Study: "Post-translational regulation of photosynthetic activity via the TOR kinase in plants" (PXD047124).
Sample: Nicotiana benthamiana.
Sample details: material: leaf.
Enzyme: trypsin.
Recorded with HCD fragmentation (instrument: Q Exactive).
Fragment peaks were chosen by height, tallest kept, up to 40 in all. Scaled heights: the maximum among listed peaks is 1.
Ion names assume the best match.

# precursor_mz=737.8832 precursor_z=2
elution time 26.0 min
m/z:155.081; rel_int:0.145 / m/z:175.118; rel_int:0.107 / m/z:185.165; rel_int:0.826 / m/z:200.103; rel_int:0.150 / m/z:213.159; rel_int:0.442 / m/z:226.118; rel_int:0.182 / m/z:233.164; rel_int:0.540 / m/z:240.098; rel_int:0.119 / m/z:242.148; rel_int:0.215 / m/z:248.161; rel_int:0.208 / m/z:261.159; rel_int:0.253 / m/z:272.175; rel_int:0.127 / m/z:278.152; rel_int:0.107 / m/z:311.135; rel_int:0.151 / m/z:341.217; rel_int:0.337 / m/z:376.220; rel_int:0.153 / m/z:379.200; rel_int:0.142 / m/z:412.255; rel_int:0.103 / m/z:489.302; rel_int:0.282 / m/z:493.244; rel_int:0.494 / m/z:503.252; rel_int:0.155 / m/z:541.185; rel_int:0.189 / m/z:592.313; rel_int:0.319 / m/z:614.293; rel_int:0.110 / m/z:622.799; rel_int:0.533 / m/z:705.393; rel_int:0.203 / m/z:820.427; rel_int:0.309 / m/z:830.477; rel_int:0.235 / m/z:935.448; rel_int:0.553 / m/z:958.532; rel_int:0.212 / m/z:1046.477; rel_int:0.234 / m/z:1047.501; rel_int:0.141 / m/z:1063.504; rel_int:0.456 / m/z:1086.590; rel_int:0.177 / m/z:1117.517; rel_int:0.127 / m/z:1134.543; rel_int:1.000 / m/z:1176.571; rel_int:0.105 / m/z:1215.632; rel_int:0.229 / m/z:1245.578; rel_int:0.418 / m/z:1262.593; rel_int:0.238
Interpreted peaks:
278.15: y2
379.20: y3
493.24: y4
592.31: y5
705.39: y6
820.43: y7
935.45: y8
1063.50: y9
1134.54: y10
1262.59: y11
213.16: b2
341.22: b3
412.26: b4
1046.48: y9-NH3
1117.52: y10-NH3
1245.58: y11-NH3
622.80: y11-H2O 2+
185.17: a2
200.10: internal QA
242.15: internal LQ
Shortlist: {"VLQAQDDLVNTMK": "secure, 99%"}
Chemical formula: C62H107N17O22S
Calculated mass: 1473.7497 Da
Backbone bonds with an ion: 10 of 12
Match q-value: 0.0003
Probably co-isolated: FLEQQNQVLQTK/2 at m/z 738.40, with y2 248.16, b2 261.16, y3 376.22, y4 489.30, y8 958.53, y9 1086.59, y10 1215.63